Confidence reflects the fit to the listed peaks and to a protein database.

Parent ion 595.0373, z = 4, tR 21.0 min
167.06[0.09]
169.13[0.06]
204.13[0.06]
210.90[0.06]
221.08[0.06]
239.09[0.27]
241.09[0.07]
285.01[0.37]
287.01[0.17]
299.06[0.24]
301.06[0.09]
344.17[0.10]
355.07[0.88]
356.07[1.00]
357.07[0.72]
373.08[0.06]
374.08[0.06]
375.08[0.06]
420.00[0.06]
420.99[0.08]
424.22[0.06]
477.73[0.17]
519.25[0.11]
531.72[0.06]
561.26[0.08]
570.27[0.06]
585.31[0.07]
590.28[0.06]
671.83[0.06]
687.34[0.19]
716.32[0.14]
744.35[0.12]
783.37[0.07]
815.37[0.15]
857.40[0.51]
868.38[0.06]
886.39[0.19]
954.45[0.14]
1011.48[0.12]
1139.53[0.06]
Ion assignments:
y2: 204.13
y7²⁺: 344.17
int. P[+15.9949]GPVG: 424.22
y10²⁺: 477.73
y5: 519.25
b13-H2O²⁺: 561.26
b13²⁺: 570.27
y6: 590.28
y7: 687.34
b8: 716.32
y8: 744.35
y9: 857.40
b10-H2O: 868.38
b10: 886.39
y10: 954.45
y11: 1011.48
b13: 1139.53
Top candidate: GDTGAKGEP[+15.9949]GPVGVQGPP[+15.9949]GPAGEEGK (weak)
Measured neutral mass: 2376.120 Da

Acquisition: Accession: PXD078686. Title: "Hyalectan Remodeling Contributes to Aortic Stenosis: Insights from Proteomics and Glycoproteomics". Sample species: Homo sapiens. Recorded for this sample: material: aortic valve leaflet; extract: 4 M guanidine hydrochloride extract (core matrisome), deglycosylated. Digestion of the proteins employed trypsin. Mass spectrometer Q Exactive HF, fragmentation HCD.